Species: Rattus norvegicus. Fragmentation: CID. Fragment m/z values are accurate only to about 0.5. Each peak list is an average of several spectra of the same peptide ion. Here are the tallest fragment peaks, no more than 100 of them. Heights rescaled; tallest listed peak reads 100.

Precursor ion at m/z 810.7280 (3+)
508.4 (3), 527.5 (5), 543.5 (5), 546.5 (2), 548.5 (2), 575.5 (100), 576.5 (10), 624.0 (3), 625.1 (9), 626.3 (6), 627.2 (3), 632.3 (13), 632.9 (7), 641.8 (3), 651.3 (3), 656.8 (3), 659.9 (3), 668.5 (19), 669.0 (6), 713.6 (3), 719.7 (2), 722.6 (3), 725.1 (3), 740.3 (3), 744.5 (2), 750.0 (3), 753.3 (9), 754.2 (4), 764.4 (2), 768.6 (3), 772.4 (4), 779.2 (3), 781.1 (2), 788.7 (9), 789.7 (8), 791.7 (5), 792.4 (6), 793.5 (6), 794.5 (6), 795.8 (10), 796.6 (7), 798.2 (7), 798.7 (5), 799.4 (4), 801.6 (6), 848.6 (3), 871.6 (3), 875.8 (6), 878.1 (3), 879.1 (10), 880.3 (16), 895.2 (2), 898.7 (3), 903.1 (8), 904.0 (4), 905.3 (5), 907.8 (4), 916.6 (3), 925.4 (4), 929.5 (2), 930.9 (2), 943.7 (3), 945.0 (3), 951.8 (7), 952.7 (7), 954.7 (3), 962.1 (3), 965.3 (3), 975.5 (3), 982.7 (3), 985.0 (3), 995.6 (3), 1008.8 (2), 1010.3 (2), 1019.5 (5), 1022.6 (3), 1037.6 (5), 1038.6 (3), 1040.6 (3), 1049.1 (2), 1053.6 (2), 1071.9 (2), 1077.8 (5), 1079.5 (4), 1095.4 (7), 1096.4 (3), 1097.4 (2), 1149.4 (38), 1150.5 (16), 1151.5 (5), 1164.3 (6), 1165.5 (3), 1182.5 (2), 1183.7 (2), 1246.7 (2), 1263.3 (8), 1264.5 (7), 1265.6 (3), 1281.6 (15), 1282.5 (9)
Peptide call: GLWGLVNNAGISVPM(ox)GPNEWM(ox)R
Reliability: 99%
Molecular formula: C107H164N30O31S2
Monoisotopic mass: 2429.1620 Da
Matched intensity: 41%
From protein: Retinol dehydrogenase 7 (Rdh7, P55006)
Order not fixed by the main ion series: G1-N7, G10-I11, P14-M15, G16-R22
Ion assignments:
575.5 y9 2+
625.1 y10 2+
632.3 b13-H2O 2+
668.5 y11 2+
740.3 b7
753.3 y13 2+
788.7 y14 2+
905.3 y7
925.4 b9
1149.4 y9
1150.5 y9 isotope
1182.5 b12
1183.7 b12 isotope
1281.6 b13
1282.5 b13 isotope